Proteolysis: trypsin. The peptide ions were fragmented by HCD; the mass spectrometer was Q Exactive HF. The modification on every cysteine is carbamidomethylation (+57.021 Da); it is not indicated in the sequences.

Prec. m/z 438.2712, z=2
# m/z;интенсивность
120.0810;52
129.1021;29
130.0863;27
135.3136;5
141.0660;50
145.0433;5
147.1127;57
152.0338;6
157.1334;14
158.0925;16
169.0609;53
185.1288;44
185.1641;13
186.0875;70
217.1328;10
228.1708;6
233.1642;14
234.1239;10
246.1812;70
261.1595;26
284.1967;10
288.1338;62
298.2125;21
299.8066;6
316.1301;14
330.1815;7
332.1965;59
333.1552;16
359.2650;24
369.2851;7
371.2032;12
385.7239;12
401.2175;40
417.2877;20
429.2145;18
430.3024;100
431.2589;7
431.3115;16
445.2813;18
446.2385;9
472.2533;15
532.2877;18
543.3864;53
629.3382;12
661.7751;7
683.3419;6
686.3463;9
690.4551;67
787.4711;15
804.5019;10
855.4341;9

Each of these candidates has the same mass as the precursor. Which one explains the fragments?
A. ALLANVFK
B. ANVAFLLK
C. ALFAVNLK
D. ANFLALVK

ANFLALVK, candidate D. b and y ions matched in the spectrum: 4 for A, 4 for B, 4 for C and 10 for D.

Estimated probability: 99%
Peak assignments:
120.0810	immonium F
129.1021	y1-H2O
130.0863	y1-NH3
147.1127	y1
157.1334	internal LA-CO
158.0925	a2
169.0609	b2-NH3
185.1288	internal LA
186.0875	b2
228.1708	y2-H2O
233.1642	internal FL-CO
246.1812	y2
261.1595	internal FL
284.1967	internal ALV
298.2125	internal LAL
316.1301	b3-NH3
332.1965	internal FLA
333.1552	b3
359.2650	y3
429.2145	b4-NH3
430.3024	y4
445.2813	internal FLAL
446.2385	b4
543.3864	y5
690.4551	y6
787.4711	y7-NH3
804.5019	y7